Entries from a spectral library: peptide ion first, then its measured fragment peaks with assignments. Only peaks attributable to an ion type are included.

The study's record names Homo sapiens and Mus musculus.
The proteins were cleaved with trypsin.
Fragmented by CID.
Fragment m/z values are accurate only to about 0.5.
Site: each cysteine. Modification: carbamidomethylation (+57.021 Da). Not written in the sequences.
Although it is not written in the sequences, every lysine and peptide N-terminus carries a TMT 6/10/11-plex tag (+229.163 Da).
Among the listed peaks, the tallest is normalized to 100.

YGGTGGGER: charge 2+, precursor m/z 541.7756
365.06[5][a1] 393.16[33][b1] 394.16[5][b1 iso1] 417.91[15][y4] 449.93[10][b2]
458.10[6][y5-NH3] 475.21[11][y5] 507.12[21][b3] 532.64[100][parent-H2O++] 576.28[5][y6]
608.21[25][b4] 665.35[28][b5] 690.09[51][y8] 691.28[12][y8 iso1] 722.18[21][b6]
723.06[11][b6 iso1] 779.21[25][b7] 908.28[72][b8] 909.31[16][b8 iso1]
Estimated probability: 99%

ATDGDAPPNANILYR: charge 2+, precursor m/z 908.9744
273.05[3][a1] 402.01[4][b2] 517.28[46][b3] 518.27[6][b3 iso1] 689.20[83][b5]
690.03[17][b5 iso1] 760.41[39][b6] 761.60[5][b6 iso1] 900.11[36][parent-H2O++] 960.46[2][y8]
1057.34[38][y9] 1058.24[11][y9 iso1] 1128.40[100][y10] 1129.39[37][y10 iso1] 1139.52[2][b10]
1300.38[26][y12] 1366.41[2][b12] 1624.74[2][b14-H2O]
Estimated probability: 99%

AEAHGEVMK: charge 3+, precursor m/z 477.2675
319.71[30][b4++] 348.20[21][b5++] 376.17[26][y1] 377.14[4][y1 iso1] 412.75[100][b6++]
430.11[23][b2] 431.17[3][b2 iso1] 462.21[69][b7++] 465.34[9][y6++] 471.33[25][parent-H2O+++]
501.01[44][y7++ or b3] 507.19[60][y2] 508.28[8][y2 iso1] 527.78[9][b8++] 606.59[40][y3]
735.47[9][y4] 792.34[22][y5]
Estimated probability: 99%